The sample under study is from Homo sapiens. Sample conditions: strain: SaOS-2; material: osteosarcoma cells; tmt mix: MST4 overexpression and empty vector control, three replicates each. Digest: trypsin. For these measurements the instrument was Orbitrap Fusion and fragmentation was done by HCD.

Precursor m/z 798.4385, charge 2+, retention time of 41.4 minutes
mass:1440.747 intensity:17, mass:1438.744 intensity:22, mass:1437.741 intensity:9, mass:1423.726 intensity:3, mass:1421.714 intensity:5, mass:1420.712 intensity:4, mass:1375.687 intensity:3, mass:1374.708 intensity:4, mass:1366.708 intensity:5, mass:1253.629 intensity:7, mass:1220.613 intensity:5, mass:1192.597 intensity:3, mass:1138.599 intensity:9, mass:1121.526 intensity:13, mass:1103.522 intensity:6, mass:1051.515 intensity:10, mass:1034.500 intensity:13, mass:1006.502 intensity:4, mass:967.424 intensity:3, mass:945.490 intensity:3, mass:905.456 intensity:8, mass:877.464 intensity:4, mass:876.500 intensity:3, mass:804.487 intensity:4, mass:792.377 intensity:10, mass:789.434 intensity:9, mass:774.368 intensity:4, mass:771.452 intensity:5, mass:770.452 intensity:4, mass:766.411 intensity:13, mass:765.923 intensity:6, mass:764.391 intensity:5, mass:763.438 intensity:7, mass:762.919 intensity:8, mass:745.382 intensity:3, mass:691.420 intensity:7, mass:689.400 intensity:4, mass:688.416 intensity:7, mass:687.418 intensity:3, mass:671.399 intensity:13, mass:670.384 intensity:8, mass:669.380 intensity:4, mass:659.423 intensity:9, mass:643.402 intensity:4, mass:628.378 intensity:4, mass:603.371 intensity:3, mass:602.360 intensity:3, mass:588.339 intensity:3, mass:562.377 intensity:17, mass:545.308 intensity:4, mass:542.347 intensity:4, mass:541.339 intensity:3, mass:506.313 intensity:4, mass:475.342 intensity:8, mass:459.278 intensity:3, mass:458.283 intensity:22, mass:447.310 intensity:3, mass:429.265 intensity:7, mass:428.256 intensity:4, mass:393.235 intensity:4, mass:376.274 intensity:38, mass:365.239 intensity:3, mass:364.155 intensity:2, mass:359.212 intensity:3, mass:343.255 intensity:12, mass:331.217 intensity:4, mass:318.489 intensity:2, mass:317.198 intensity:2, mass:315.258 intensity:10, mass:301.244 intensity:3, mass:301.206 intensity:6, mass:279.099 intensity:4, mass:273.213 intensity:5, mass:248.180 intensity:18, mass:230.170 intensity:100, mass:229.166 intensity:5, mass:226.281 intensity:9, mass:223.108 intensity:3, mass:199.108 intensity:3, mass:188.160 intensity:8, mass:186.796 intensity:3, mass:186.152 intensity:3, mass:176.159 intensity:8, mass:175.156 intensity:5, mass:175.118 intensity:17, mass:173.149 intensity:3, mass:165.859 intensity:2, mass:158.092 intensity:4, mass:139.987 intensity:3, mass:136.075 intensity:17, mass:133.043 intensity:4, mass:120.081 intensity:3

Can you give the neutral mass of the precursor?
(m/z − 1.00728) × 2 = 1594.862 Da.

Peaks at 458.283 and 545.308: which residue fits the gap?
They sit 87.025 apart, and that matches serine (S) (residue mass 87.032).

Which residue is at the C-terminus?
Residue: lysine (K).

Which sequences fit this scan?
[TMT6plex]-LDSSC[Carbamidomethyl]LESVK[TMT6plex]
Probability correct: 99%

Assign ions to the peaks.
376.274: y1, 475.342: y2, 562.377: y3, 691.420: y4, 804.487: y5, 1138.599: y8, 1253.629: y9, 343.255: b1, 458.283: b2, 545.308: b3, 792.377: b5, 905.456: b6, 1034.500: b7, 1121.526: b8, 1220.613: b9, 774.368: b5-H2O, 1103.522: b8-H2O, 315.258: a1, 877.464: a6, 1006.502: a7, 789.434: p-H2O 2+, 133.043: immonium C(cam), 230.170: whole tag

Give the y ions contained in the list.
y1, y2, y3, y4, y5, y8 and y9.

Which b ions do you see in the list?
b1, b2, b3, b5, b6, b7, b8 and b9.

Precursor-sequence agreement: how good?
The theoretical m/z is 798.4394, which gives an error of -1.1 ppm.

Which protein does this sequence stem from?
Denticleless protein homolog (DTL, Q9NZJ0), residues 555 to 564.